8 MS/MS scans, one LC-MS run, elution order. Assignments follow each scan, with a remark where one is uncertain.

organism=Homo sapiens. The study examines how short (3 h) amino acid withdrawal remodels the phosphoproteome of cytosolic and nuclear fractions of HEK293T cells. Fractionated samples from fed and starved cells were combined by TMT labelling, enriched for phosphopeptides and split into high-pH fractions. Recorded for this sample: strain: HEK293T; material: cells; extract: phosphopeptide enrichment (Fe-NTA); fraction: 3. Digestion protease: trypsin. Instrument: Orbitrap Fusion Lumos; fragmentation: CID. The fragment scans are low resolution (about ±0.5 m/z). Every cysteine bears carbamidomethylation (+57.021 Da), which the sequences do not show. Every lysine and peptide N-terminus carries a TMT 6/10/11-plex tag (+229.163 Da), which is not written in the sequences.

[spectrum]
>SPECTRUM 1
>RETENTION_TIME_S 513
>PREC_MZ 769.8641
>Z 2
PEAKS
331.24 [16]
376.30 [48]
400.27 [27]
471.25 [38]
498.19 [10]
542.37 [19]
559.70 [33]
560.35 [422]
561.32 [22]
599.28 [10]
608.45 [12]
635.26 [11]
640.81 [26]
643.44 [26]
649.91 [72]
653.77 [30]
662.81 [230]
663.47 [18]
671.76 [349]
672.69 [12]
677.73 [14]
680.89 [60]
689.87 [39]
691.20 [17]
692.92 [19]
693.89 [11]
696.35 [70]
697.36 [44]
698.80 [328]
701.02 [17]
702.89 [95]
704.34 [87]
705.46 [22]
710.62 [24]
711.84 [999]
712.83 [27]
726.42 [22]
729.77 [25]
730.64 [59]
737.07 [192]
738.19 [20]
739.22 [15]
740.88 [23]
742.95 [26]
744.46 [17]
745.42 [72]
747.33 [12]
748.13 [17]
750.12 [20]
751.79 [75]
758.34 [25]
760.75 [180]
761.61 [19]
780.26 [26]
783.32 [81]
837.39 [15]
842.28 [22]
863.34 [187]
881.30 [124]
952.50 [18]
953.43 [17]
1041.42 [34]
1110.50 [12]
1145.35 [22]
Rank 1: TS(ph)AQTT(ph)PSK
Estimated confidence: highly likely
Not ruled out: TS(ph)AQT(ph)TPSK, less likely
The doubt is over which residue is modified.
Molecular formula: C53[13C]8H107N13[15N]2O26P2
Bond coverage: 3 of 8
Annotation for the leading candidate: 560.35 y3 | 760.75 parent-H2O^2+ | 881.30 b6-H3PO4 | 376.30 y1 | 471.25 b3-H3PO4 | 1041.42 y7 | 400.27 b2-H3PO4 | 780.26 b5-H2O | 643.44 y4-H3PO4 | 1145.35 b8-H2O | 561.32 y3 isotope | 744.46 y5-H3PO4 | 1110.50 y8-H3PO4 | 599.28 b4-H3PO4

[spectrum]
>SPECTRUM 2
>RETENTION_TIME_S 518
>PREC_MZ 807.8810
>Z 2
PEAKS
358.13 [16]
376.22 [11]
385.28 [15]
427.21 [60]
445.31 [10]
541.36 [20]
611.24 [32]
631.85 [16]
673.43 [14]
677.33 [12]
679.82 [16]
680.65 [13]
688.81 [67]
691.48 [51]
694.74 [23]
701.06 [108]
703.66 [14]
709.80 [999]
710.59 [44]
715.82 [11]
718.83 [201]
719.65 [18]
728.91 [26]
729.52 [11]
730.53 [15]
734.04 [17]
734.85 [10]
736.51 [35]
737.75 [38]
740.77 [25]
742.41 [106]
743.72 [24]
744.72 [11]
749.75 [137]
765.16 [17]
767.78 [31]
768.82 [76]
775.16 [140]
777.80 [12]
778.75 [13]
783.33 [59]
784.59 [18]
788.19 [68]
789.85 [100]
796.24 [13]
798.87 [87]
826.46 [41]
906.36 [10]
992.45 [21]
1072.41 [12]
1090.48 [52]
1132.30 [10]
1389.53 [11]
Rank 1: QS(ph)PS(ph)PSTRPIR
Estimated confidence: more likely than not
Not ruled out: QS(ph)PSPS(ph)TRPIR, less likely
The doubt is over which residue is modified.
Annotation for the leading candidate: 798.87 parent-H2O^2+ | 788.19 b5-H3PO4 | 427.21 b2-H3PO4 | 1090.48 y9 | 691.48 b4-H3PO4 | 826.46 y7 | 992.45 y9-H3PO4 | 541.36 y4

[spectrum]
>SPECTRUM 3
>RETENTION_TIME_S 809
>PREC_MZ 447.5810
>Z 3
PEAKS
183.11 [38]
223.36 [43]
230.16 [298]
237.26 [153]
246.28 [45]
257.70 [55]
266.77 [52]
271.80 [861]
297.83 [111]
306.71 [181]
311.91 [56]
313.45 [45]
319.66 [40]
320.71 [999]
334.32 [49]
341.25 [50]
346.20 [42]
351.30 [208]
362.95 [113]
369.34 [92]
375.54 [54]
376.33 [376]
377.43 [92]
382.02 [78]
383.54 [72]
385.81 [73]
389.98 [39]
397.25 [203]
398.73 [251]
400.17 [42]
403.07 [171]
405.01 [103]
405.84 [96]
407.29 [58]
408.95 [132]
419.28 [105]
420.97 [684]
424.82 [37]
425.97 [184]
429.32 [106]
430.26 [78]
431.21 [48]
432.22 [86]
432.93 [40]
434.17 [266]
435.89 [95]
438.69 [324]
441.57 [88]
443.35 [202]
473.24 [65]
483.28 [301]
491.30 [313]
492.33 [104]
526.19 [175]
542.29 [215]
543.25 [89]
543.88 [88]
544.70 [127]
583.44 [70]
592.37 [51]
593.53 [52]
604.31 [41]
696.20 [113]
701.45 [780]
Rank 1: SRS(ph)PLDK
Estimated confidence: highly likely
Not ruled out: none
Molecular formula: C49[13C]8H100N13[15N]2O19P
Bond coverage: 4 of 6
Annotation: 271.80 b3-H3PO4^2+ | 701.45 y4 | 376.33 y1 | 491.30 y2 | 483.28 b6^2+ | 542.29 b3-H3PO4 | 351.30 y4^2+ | 425.97 b5^2+ or y5-H2O^2+ | 492.33 y2 isotope | 369.34 b4^2+ | 377.43 y1 isotope | 543.25 b3-H3PO4 isotope | 385.81 y5-H3PO4^2+ | 604.31 y3

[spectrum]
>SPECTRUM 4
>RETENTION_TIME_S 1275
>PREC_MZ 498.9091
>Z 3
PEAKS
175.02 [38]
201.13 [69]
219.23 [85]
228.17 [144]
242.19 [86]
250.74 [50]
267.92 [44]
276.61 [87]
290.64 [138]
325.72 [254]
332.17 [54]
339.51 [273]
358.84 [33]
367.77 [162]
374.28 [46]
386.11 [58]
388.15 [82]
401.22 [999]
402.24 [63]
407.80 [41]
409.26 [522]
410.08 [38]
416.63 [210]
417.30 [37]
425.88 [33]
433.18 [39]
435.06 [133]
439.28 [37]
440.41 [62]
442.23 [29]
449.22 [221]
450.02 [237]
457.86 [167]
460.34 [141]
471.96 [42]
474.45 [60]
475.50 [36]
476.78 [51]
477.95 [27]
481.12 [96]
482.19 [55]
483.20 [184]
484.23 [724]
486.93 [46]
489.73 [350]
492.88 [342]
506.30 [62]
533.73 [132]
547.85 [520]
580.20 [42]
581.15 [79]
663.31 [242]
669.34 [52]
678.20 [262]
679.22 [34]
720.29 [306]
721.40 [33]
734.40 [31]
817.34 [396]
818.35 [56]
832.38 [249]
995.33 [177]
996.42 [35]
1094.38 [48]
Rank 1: SS(ph)PPPGYVPER
Estimated confidence: more likely than not
Not ruled out: S(ph)SPPPGYVPER, less likely
The doubt is over which residue is modified.
Annotation for the leading candidate: 401.22 y3 | 484.23 b2 | 409.26 y7^2+ | 547.85 b8^2+ | 817.34 y7 | 492.88 parent-H2O^3+ | 720.29 y6 | 339.51 b5-H3PO4^2+ or b4^2+ | 678.20 b4 | 832.38 b6 | 663.31 y5 | 416.63 b6^2+ | 483.20 b3-H3PO4 or y4-NH3 | 995.33 b7 | 457.86 y8^2+ | 367.77 b6-H3PO4^2+ | 388.15 b5^2+ | 581.15 b3 | 201.13 y3^2+ | 402.24 y3 isotope | 506.30 y9^2+ | 386.11 b2-H3PO4 | 818.35 y7 isotope | 332.17 y5^2+ | 250.74 y4^2+ | 1094.38 b8 | 580.20 b4-H3PO4 | 175.02 y1 | 679.22 b4 isotope | 721.40 y6 isotope | 734.40 b6-H3PO4

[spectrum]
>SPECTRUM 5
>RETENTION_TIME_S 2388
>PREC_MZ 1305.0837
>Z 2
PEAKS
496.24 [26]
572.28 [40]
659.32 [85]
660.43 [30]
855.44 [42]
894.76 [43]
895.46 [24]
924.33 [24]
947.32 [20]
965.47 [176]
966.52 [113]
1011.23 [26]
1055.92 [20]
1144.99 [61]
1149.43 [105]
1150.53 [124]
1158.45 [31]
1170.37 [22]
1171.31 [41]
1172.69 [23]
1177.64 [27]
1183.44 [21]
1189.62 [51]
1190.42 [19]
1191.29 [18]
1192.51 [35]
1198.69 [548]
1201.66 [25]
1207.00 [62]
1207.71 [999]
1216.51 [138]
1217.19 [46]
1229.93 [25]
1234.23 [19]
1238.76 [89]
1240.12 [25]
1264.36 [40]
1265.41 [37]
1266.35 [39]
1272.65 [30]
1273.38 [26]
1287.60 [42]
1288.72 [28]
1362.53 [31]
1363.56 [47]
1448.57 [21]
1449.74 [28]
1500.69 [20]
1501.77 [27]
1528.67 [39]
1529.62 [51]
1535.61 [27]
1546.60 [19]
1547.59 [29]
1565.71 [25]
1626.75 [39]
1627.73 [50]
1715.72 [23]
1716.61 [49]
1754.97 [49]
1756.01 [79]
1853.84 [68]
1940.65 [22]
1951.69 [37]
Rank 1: EHYPVSS(ph)PSS(ph)PSPPAQPGGVSR
Estimated confidence: about even
Not ruled out: EHYPVSS(ph)PSSPS(ph)PPAQPGGVSR, less likely; EHYPVS(ph)SPSS(ph)PSPPAQPGGVSR, less likely; EHYPVS(ph)SPSSPS(ph)PPAQPGGVSR, less likely
The doubt is over which residue is modified.
Annotation for the leading candidate: 965.47 y10 | 966.52 y10 isotope | 1149.43 y12 | 659.32 b3 | 1853.84 y18 | 1529.62 a11 | 855.44 b5 | 572.28 y6 | 1626.75 b12-H2O | 1362.53 b10-H3PO4 | 660.43 b3 isotope | 496.24 b2 | 924.33 b6-H2O | 1500.69 y15 | 1546.60 b12-H3PO4

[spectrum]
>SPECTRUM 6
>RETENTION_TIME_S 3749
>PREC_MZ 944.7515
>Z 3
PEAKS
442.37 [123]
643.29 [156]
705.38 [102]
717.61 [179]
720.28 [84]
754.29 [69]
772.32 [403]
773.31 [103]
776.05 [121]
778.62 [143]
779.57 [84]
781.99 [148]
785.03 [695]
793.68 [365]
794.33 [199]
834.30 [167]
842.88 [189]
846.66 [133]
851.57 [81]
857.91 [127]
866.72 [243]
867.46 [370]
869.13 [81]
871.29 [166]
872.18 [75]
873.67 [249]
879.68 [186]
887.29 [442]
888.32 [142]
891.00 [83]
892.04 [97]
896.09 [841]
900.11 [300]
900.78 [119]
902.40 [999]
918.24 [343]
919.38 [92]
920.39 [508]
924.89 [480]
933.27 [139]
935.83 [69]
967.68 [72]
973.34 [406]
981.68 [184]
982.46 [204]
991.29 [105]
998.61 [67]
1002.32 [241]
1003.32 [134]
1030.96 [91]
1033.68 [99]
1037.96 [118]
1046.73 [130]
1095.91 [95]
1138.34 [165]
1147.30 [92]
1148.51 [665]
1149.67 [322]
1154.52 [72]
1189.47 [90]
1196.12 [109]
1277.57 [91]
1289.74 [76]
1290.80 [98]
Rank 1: QFSIQAEDERES(ph)TDDESNPLGR
Estimated confidence: about even
Not ruled out: QFSIQAEDEREST(ph)DDESNPLGR, about even
The doubt is over which residue is modified.
Annotation for the leading candidate: 1148.51 b8 | 924.89 b14-H3PO4^2+ | 887.29 y8 | 973.34 b14^2+ | 772.32 y7 | 1149.67 b8 isotope | 1002.32 y9 | 842.88 y14^2+ | 717.61 b10^2+ | 643.29 y6 | 781.99 b11^2+ | 778.62 y13^2+ | 888.32 y8 isotope | 1003.32 y9 isotope | 1046.73 b16-H3PO4^2+ | 442.37 y4 | 900.78 y15^2+ | 1196.12 b18^2+ | 773.31 y7 isotope | 705.38 b4 | 1095.91 b16^2+ | 1277.57 b9 | 1030.96 b15^2+ | 851.57 y15-H3PO4^2+ | 754.29 y7-H2O

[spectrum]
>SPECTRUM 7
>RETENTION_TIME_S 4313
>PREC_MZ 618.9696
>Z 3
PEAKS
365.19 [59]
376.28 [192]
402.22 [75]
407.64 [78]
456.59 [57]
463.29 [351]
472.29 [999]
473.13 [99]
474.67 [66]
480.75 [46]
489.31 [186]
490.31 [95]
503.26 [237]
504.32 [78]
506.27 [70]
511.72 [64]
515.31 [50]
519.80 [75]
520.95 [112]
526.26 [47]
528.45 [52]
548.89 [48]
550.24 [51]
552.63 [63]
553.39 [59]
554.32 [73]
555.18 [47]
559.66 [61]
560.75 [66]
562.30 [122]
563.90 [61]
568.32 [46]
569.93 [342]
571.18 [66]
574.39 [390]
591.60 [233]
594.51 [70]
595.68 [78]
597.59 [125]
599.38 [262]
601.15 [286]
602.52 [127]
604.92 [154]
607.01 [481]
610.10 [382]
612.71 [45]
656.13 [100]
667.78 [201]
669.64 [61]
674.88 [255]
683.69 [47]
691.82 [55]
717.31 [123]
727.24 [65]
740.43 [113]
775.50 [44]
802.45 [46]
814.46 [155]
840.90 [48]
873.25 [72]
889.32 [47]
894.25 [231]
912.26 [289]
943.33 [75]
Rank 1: LES(ph)EGSPETLTNLR
Estimated confidence: about even
Not ruled out: LESEGS(ph)PETLTNLR, less likely
The doubt is over which residue is modified.
Annotation for the leading candidate: 472.29 b2 or y8^2+ | 463.29 y8-H2O^2+ | 569.93 b8^2+ | 912.26 b6 | 599.38 y5-NH3 | 503.26 y4 | 894.25 b6-H2O | 667.78 b10-H2O^2+ | 814.46 b6-H3PO4 | 717.31 y6 | 520.95 b8-H3PO4^2+ | 504.32 y4 isotope | 402.22 y3 | 943.33 y8

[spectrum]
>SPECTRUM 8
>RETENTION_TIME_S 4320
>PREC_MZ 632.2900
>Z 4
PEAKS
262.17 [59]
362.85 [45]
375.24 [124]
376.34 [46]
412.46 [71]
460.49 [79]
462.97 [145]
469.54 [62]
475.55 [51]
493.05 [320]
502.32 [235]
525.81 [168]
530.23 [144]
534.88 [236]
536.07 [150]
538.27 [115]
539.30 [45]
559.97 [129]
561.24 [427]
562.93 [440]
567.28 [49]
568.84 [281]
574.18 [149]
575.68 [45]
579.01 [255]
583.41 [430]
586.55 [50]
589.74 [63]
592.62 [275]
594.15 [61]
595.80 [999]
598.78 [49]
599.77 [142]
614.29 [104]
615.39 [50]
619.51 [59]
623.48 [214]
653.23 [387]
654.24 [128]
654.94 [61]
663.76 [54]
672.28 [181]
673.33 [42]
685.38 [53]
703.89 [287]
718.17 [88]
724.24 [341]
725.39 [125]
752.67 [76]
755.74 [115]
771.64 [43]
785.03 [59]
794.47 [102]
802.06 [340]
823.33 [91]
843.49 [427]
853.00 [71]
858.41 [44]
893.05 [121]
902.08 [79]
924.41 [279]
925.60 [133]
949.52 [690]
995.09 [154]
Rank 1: TDGS(ph)IS(ph)GDRQPVTVADYISR
Estimated confidence: more likely than not
Not ruled out: T(ph)DGSIS(ph)GDRQPVTVADYISR, less likely; T(ph)DGS(ph)ISGDRQPVTVADYISR, less likely
The doubt is over which residue is modified.
Annotation for the leading candidate: 843.49 b13-H2O^2+ | 561.24 y10^2+ | 653.23 y5 | 724.24 y6 | 802.06 b12^2+ | 703.89 b10^2+ | 924.41 y8 | 995.09 b16^2+ | 462.97 y8^2+ or y12-H2O^3+ | 925.60 y8 isotope | 654.24 y5 isotope | 725.39 y6 isotope | 375.24 y3 | 893.05 b14-H2O^2+ | 538.27 y4 | 823.33 y7 | 902.08 b14^2+ | 853.00 b14-H3PO4^2+ | 654.94 b10-H3PO4^2+ | 262.17 y2 | 685.38 b5-H3PO4 | 376.34 y3 isotope | 362.85 y6^2+ | 539.30 y4 isotope